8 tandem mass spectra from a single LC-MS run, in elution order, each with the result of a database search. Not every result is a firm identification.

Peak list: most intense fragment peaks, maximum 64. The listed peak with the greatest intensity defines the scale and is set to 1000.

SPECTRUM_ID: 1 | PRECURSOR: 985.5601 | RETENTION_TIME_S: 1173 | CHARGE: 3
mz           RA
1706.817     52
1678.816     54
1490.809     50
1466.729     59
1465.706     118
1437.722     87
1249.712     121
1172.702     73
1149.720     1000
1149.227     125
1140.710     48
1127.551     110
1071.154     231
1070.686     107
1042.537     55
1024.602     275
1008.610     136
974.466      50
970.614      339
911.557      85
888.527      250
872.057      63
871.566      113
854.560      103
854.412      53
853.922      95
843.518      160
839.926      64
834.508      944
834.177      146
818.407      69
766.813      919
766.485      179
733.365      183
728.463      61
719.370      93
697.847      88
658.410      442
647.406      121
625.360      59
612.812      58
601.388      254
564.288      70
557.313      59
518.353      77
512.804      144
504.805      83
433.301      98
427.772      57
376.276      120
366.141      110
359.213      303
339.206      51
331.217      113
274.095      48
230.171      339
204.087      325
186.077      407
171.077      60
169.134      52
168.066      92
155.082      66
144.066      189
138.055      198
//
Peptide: [TMT6plex]-EPTPSK[TMT6plex]K[TMT6plex]PVEAAK[TMT6plex] and O-linked sugar of composition HexNAc1Hex1NeuAc1 (+656.228 Da), position not fixed by the fragments
How sure: 90%
Alternative assignments: none
Measured neutral mass: 2953.658 Da
Fragment annotation:
m/z 1149.720: Y0^2+
m/z 834.508: Y1^3+
m/z 766.813: Y0^3+
m/z 186.077: HexNAc-H2O oxonium
m/z 970.614: y12^2+
m/z 230.171: tag ion
m/z 204.087: HexNAc oxonium
m/z 359.213: b1
m/z 138.055: HexNAc fragment oxonium
m/z 144.066: HexNAc fragment oxonium
m/z 843.518: y6
m/z 376.276: y1
m/z 331.217: a1
m/z 871.566: y10^2+
m/z 366.141: HexHexNAc oxonium
m/z 168.066: HexNAc-2H2O oxonium
m/z 518.353: y3
m/z 728.463: b7^2+
m/z 557.313: b3
m/z 274.095: NeuAc-H2O oxonium

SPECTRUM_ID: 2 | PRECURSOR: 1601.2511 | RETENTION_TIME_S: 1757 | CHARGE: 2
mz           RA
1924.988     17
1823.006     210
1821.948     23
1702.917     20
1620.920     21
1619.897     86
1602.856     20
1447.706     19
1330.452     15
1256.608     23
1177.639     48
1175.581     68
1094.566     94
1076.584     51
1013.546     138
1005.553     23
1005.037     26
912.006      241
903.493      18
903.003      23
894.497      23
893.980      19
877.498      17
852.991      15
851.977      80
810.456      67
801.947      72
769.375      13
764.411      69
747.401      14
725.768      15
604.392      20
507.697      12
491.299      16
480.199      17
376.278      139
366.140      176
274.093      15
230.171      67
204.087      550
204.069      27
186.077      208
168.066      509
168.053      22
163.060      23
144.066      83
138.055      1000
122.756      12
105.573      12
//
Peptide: [TMT6plex]-N[Glycan:HexNAc3Hex6]VTAQIC[Carbamidomethyl]IDK[TMT6plex]
How sure: 90%
Alternative assignments: none
PTMs: a TMT 6/10/11-plex tag on the N-terminus, an N-glycan of composition HexNAc3Hex6 on N1, carbamidomethylation on C7 and a TMT 6/10/11-plex tag on K10; Calculated monoisotopic mass: 3200.4669 Da; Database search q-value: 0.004; Protein: Collagen alpha-1(VI) chain (COL6A1, P12109); Measured neutral mass: 3200.488 Da; Order taken from the database: N1-V2, C7-I8
Fragment annotation:
m/z 138.055: HexNAc fragment oxonium
m/z 204.087: HexNAc oxonium
m/z 168.066: HexNAc-2H2O oxonium
m/z 912.006: Y1^2+
m/z 1823.006: Y1
m/z 186.077: HexNAc-H2O oxonium
m/z 366.140: HexHexNAc oxonium
m/z 376.278: y1
m/z 1013.546: Y2^2+
m/z 1094.566: Y3^2+
m/z 1619.897: Y0
m/z 144.066: HexNAc fragment oxonium
m/z 764.411: y4
m/z 1175.581: Y4^2+
m/z 230.171: tag ion
m/z 810.456: Y0^2+
m/z 1076.584: y7
m/z 1177.639: y8
m/z 1005.553: y6
m/z 1256.608: Y5^2+
m/z 877.498: y5
m/z 491.299: y2

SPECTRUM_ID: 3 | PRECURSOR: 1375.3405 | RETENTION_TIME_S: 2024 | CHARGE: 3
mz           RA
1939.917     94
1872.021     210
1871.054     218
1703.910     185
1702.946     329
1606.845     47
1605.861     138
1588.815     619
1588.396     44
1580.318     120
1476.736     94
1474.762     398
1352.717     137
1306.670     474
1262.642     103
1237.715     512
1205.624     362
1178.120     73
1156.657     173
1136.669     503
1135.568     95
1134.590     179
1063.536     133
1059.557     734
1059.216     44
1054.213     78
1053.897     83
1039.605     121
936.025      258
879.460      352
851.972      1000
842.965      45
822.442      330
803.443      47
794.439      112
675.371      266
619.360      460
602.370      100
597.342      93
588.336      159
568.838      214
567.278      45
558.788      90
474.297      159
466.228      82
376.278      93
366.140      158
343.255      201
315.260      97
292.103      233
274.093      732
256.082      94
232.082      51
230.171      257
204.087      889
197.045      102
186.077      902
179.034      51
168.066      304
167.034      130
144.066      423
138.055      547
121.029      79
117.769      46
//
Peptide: [TMT6plex]-IMNSFGPSAATPAPPGVDTPPPSRPEK[TMT6plex] + O-linked sugar of composition HexNAc1Hex1NeuAc2 (+947.323 Da) (site open)
How sure: 90%
Alternative assignments: none
Measured neutral mass: 4123.000 Da
Fragment annotation:
m/z 851.972: y14^2+
m/z 186.077: HexNAc-H2O oxonium
m/z 204.087: HexNAc oxonium
m/z 1059.557: Y0^3+
m/z 274.093: NeuAc-H2O oxonium
m/z 138.055: HexNAc fragment oxonium
m/z 1237.715: y9
m/z 1136.669: y8
m/z 1306.670: b11
m/z 619.360: y9^2+
m/z 144.066: HexNAc fragment oxonium
m/z 1474.762: b13
m/z 1205.624: b10
m/z 879.460: b6
m/z 822.442: b5
m/z 1702.946: y14
m/z 168.066: HexNAc-2H2O oxonium
m/z 675.371: b4
m/z 936.025: y16^2+
m/z 230.171: tag ion
m/z 292.103: NeuAc oxonium
m/z 1871.054: y16
m/z 568.838: y8^2+
m/z 343.255: b1
m/z 1134.590: b9
m/z 474.297: b2
m/z 588.336: b3
m/z 366.140: HexHexNAc oxonium
m/z 1605.861: y13
m/z 1352.717: y10
m/z 1063.536: b8
m/z 1039.605: y7
m/z 794.439: y13-H2O^2+
m/z 602.370: y3
m/z 315.260: a1
m/z 376.278: y1
m/z 466.228: internal-PPGVD
m/z 1178.120: y22^2+
m/z 803.443: y13^2+
m/z 567.278: internal-PPGVDT
m/z 842.965: y14-H2O^2+

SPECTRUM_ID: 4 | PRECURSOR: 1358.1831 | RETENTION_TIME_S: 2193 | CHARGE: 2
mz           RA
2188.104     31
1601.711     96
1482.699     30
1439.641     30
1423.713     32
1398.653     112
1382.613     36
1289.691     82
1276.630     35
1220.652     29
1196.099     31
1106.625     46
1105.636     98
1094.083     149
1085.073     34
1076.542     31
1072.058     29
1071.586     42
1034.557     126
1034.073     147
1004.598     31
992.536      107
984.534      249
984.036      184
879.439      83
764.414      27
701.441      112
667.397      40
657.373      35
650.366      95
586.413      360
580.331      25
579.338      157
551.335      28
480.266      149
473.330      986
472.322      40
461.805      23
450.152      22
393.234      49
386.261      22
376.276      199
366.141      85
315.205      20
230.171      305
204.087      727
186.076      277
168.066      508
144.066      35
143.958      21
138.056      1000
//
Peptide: [TMT6plex]-YSVAN[Glycan:HexNAc2Hex2]DTGFVDIPK[TMT6plex] via the M+1 peak
How sure: 90%
Alternative assignments: none
PTMs: a TMT 6/10/11-plex tag on the N-terminus, an N-glycan of composition HexNAc2Hex2 on N5 and a TMT 6/10/11-plex tag on K14; Calculated monoisotopic mass: 2713.3363 Da; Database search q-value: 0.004; Protein: Procathepsin L (CTSL, P07711); Measured neutral mass: 2714.352 Da (M+1 peak); Order taken from the database: G8-V10
Fragment annotation:
m/z 138.056: HexNAc fragment oxonium
m/z 473.330: y2
m/z 204.087: HexNAc oxonium
m/z 168.066: HexNAc-2H2O oxonium
m/z 586.413: y3
m/z 230.171: tag ion
m/z 186.076: HexNAc-H2O oxonium
m/z 376.276: y1
m/z 579.338: b3
m/z 480.266: b2
m/z 1094.083: Y1^2+
m/z 701.441: y4
m/z 1398.653: b11
m/z 992.536: Y0^2+
m/z 1105.636: y8
m/z 650.366: b4
m/z 366.141: HexHexNAc oxonium
m/z 879.439: b6
m/z 393.234: b1
m/z 1276.630: Y3^2+
m/z 144.066: HexNAc fragment oxonium
m/z 1004.598: y7
m/z 551.335: a3
m/z 764.414: b5

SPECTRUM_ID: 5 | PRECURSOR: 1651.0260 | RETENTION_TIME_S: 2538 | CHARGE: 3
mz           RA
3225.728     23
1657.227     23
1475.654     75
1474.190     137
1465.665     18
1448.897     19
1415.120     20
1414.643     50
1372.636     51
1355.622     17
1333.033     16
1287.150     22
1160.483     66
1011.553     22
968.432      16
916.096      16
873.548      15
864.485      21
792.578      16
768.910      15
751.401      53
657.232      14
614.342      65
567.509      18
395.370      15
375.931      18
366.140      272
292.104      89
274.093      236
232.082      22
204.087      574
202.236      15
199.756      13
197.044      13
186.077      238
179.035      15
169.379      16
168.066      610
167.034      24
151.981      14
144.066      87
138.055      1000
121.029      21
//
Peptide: not identified
Measured neutral mass: 4950.056 Da

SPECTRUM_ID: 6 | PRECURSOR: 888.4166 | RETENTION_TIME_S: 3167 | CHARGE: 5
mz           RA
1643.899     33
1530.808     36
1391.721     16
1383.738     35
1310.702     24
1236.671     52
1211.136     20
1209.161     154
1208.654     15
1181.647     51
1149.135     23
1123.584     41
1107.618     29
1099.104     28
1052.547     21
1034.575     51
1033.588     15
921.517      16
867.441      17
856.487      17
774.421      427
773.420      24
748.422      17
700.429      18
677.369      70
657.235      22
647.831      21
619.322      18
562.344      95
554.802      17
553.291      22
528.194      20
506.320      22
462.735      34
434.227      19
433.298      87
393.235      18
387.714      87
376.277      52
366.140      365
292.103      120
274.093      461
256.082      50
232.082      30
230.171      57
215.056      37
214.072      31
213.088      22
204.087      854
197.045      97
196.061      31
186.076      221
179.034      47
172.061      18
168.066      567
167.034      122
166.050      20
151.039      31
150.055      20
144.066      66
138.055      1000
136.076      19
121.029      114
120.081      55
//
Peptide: [TMT6plex]-YLGNATAIFFLPDEGK[TMT6plex] carrying about 2223 Da of N-glycan of unsettled composition, taking the precursor as the M+1 isotope peak
How sure: 90%
Alternative assignments: none
Measured neutral mass: 4437.047 Da
Fragment annotation:
m/z 138.055: HexNAc fragment oxonium
m/z 204.087: HexNAc oxonium
m/z 168.066: HexNAc-2H2O oxonium
m/z 774.421: y5
m/z 366.140: HexHexNAc oxonium
m/z 186.076: HexNAc-H2O oxonium
m/z 1209.161: Y1^2+
m/z 562.344: y3
m/z 387.714: y5^2+
m/z 433.298: y2
m/z 144.066: HexNAc fragment oxonium
m/z 230.171: tag ion
m/z 120.081: imm. F
m/z 376.277: y1
m/z 1181.647: y8
m/z 1034.575: y7
m/z 1383.738: Y2+Fuc^2+
m/z 1107.618: Y0^2+
m/z 1310.702: b10-NH3
m/z 213.088: internal-PD
m/z 506.320: b2
m/z 528.194: Hex2HexNAc oxonium
m/z 136.076: imm. Y
m/z 393.235: b1
m/z 748.422: b5
m/z 1391.721: Y3^2+
m/z 1033.588: b8

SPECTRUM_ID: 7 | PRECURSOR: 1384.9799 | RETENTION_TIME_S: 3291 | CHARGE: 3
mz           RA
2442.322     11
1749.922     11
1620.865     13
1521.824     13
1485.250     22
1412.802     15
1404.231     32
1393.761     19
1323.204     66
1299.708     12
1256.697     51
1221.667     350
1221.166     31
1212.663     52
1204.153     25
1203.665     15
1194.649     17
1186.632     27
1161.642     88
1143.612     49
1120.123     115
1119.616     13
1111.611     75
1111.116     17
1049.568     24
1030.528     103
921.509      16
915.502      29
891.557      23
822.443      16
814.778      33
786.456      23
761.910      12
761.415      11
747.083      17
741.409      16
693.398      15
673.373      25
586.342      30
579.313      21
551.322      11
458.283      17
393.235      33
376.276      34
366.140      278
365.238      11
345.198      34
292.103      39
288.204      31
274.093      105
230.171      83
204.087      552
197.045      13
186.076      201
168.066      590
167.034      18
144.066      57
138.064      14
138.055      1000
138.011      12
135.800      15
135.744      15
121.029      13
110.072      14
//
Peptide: [TMT6plex]-DLQSLEDILHQVEN[Glycan:HexNAc4Hex5NeuAc1]K[TMT6plex]
How sure: 90%
Alternative assignments: none
PTMs: a TMT 6/10/11-plex tag on the N-terminus, an N-glycan of composition HexNAc4Hex5NeuAc1 on N14 and a TMT 6/10/11-plex tag on K15; Calculated monoisotopic mass: 4151.9032 Da; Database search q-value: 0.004; Protein: Fibrinogen gamma chain (FGG, P02679); Measured neutral mass: 4151.918 Da; Order taken from the database: V12-E13
Fragment annotation:
m/z 138.055: HexNAc fragment oxonium
m/z 168.066: HexNAc-2H2O oxonium
m/z 204.087: HexNAc oxonium
m/z 1221.667: Y1^2+
m/z 366.140: HexHexNAc oxonium
m/z 186.076: HexNAc-H2O oxonium
m/z 1120.123: Y0^2+
m/z 274.093: NeuAc-H2O oxonium
m/z 1030.528: b7
m/z 230.171: tag ion
m/z 1323.204: Y2^2+
m/z 144.066: HexNAc fragment oxonium
m/z 1256.697: b9
m/z 1143.612: b8
m/z 292.103: NeuAc oxonium
m/z 345.198: b1
m/z 376.276: y1
m/z 814.778: Y1^3+
m/z 1404.231: Y3^2+
m/z 586.342: b3
m/z 915.502: b6
m/z 673.373: b4
m/z 786.456: b5
m/z 1485.250: Y4^2+
m/z 1393.761: b10
m/z 747.083: Y0^3+
m/z 458.283: b2
m/z 110.072: imm. H
m/z 1521.824: b11
m/z 761.910: b11^2+ 13C
m/z 2442.322: Y1
m/z 761.415: b11^2+
m/z 1749.922: b13

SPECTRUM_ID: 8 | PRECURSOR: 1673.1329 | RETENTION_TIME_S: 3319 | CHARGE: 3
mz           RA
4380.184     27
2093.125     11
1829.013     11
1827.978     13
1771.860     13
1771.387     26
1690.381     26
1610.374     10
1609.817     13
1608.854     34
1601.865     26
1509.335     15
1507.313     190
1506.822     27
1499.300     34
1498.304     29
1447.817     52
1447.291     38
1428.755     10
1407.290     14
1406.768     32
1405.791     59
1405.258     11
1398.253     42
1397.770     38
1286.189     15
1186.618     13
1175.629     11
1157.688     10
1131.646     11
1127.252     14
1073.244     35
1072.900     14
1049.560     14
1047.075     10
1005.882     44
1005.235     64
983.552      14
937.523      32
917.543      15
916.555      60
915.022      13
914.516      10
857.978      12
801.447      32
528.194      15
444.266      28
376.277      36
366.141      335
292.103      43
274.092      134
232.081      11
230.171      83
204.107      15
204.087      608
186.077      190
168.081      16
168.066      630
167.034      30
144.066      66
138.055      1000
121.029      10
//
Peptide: [TMT6plex]-VDK[TMT6plex]DLQSLEDILHQVEN[Glycan:HexNAc4Hex5NeuAc2]K[TMT6plex] via the M+2 peak
How sure: 90%
Alternative assignments: none
PTMs: a TMT 6/10/11-plex tag on the N-terminus, a TMT 6/10/11-plex tag on K3, an N-glycan of composition HexNAc4Hex5NeuAc2 on N17 and a TMT 6/10/11-plex tag on K18; Calculated monoisotopic mass: 5014.3519 Da; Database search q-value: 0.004; Protein: Fibrinogen gamma chain (FGG, P02679); Measured neutral mass: 5016.377 Da (M+2 peak); Order taken from the database: V1-D2, K3-D4, L5-Q6, S7-D10, H13-Q14, V15-N17
Fragment annotation:
m/z 138.055: HexNAc fragment oxonium
m/z 168.066: HexNAc-2H2O oxonium
m/z 204.087: HexNAc oxonium
m/z 366.141: HexHexNAc oxonium
m/z 186.077: HexNAc-H2O oxonium
m/z 1507.313: Y1^2+
m/z 274.092: NeuAc-H2O oxonium
m/z 230.171: tag ion
m/z 144.066: HexNAc fragment oxonium
m/z 1005.235: Y1^3+
m/z 916.555: b4
m/z 1405.791: Y0^2+
m/z 292.103: NeuAc oxonium
m/z 376.277: y1
m/z 1608.854: Y2^2+
m/z 801.447: b10^2+
m/z 937.523: Y0^3+
m/z 444.266: b2
m/z 1601.865: b10
m/z 528.194: Hex2HexNAc oxonium
m/z 983.552: y6
m/z 1072.900: Y2^3+
m/z 915.022: b12^2+ 13C
m/z 857.978: b11^2+
m/z 2093.125: b14
m/z 1157.688: b6
m/z 914.516: b12^2+
m/z 1047.075: b14^2+

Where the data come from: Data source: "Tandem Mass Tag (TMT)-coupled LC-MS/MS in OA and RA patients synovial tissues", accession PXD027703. The sample is from Homo sapiens. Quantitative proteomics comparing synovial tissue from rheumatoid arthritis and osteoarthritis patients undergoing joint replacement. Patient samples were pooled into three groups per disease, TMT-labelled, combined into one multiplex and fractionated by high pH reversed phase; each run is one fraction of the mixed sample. Conditions of this sample: run type: fraction series; material: synovial tissue; mixed groups: rheumatoid arthritis pools and osteoarthritis pools; extract: high pH reversed-phase peptide fraction. The digest was prepared with trypsin. The instrument was Q Exactive, and the fragmentation method was HCD.